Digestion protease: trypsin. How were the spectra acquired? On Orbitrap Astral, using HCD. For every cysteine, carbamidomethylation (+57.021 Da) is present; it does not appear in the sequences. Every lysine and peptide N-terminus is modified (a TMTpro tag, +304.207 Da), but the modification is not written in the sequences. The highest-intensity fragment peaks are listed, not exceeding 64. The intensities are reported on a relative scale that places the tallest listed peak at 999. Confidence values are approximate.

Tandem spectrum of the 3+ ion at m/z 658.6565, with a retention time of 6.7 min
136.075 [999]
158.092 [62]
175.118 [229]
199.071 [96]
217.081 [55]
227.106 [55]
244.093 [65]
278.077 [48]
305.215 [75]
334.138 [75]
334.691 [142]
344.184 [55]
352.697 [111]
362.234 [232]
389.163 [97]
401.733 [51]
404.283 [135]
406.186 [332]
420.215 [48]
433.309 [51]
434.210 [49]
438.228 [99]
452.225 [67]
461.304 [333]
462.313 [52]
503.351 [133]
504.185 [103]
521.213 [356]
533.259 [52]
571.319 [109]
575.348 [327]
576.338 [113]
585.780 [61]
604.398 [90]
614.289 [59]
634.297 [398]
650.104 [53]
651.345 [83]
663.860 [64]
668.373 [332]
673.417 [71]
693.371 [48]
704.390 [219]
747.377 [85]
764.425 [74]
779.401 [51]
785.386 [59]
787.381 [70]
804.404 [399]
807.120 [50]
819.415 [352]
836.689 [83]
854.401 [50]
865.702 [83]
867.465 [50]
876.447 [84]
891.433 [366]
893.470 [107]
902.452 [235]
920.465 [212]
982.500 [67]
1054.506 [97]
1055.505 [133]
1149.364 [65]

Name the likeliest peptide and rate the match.
GVNEDTYSGILDCAR
Estimated confidence: very high

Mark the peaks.
136.075 is immonium Y; 158.092 is y1-NH3; 175.118 is y1; 199.071 is internal-DT-H2O; 217.081 is internal-DT; 244.093 is internal-NE; 305.215 is intact tag; 362.234 is b1; 389.163 is y3-NH3; 406.186 is y3; 433.309 is a2; 461.304 is b2; 504.185 is y4-NH3; 521.213 is y4; 575.348 is b3; 634.297 is y5; 704.390 is b4; 747.377 is y6; 787.381 is y7-NH3; 804.404 is y7; 819.415 is b5; 891.433 is y8; 902.452 is b6-H2O; 920.465 is b6; 1054.506 is y9

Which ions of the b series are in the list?
b1, b2, b3, b4, b5 and b6.

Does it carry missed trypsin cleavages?
Zero missed sites.

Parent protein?
Mitochondrial glutamate carrier 1 (SLC25A22, Q9H936), residues 259 to 273.

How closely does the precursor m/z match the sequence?
Theoretical m/z = 658.6568, thus error = -0.4 ppm.